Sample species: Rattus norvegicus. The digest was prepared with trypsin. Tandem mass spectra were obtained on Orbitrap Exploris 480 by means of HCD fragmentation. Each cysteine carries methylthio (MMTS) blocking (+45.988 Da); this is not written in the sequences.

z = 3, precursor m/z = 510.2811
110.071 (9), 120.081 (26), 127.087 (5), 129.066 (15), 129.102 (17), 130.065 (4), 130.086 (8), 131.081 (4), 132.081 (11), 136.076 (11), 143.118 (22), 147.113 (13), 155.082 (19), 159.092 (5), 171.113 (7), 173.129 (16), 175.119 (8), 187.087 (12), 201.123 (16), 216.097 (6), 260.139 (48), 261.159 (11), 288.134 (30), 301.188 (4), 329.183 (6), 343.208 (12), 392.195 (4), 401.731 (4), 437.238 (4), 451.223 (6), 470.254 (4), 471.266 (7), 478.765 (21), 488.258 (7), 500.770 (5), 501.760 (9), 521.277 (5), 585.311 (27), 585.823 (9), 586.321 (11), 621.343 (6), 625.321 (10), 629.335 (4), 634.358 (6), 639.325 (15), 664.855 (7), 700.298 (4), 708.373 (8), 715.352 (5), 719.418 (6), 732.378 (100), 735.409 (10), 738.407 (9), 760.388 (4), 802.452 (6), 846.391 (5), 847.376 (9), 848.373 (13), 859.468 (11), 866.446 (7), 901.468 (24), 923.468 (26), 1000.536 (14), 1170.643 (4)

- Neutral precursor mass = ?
  1527.821 Da, where the mass equals 3 times (m/z − 1.00728).

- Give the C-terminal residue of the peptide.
  Lysine, K.

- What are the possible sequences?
  1. LSSAGLVYLHFGHK, probability 99%

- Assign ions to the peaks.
  120.081 (imm(F)), 901.468 (y7), 129.102 (y1-H2O), 201.123 (b2), 173.129 (a2), 1000.536 (y8), 147.113 (y1), 586.321 (y10 2+ isotope), 136.076 (imm(Y)), 625.321 (y5), 585.823 (y10 2+), 738.407 (y6), 110.071 (imm(H)), 708.373 (y13 2+), 130.086 (y1-NH3), 488.258 (y4), 664.855 (y12 2+), 216.097 (int SAG), 329.183 (int SAGL), 621.343 (y11 2+), 500.770 (y8 2+), 1170.643 (y10), 470.254 (y4-H2O)

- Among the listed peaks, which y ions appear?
  y1, y4, y5, y6, y7, y8, y10, y11, y12 and y13.

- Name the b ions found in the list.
  b2.

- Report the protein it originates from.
  MYG1 exonuclease (Myg1, Q641W2), residues 129 to 142.